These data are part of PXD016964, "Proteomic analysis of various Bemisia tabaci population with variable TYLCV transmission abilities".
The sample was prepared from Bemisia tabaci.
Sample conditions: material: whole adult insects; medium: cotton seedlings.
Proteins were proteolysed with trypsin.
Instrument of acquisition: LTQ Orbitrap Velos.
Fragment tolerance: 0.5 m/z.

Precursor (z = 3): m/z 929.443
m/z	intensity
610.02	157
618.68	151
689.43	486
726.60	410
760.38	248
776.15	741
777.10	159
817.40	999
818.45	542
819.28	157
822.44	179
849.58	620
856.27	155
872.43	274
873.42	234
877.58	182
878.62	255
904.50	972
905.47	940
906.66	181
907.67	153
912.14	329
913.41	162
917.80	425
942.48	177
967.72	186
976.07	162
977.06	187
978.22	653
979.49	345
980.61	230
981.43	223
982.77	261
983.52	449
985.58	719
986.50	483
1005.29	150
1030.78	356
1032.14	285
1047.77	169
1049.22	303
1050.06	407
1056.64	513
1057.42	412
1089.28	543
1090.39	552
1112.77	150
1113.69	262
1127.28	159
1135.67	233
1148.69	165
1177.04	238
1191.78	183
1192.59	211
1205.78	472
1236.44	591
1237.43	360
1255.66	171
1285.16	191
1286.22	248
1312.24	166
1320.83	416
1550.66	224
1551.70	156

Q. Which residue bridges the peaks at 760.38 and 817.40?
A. Gap of 57.02 observed, consistent with residue mass 57.02 for glycine (G).

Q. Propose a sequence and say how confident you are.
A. SAAFGQIFRPDNFVFGQSGAGNNWAK
Conf.: high, 90%

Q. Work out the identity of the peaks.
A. 618.68 is y12^2, 689.43 is y6, 726.60 is b13^2, 760.38 is y7, 776.15 is b14^2, 817.40 is y8, 818.45 is y8 isotope, 822.44 is b8, 849.58 is b15^2, 856.27 is y16^2, 904.50 is y9, 982.77 is y18^2, 985.58 is b18^2, 1049.22 is b20^2, 1056.64 is y19^2, 1089.28 is y11, 1177.04 is y21^2, 1205.78 is y22^2, 1236.44 is y12, 1237.43 is y12 isotope, 1285.16 is b24^2, 1320.83 is b25^2, 1550.66 is b14, 1551.70 is b14 isotope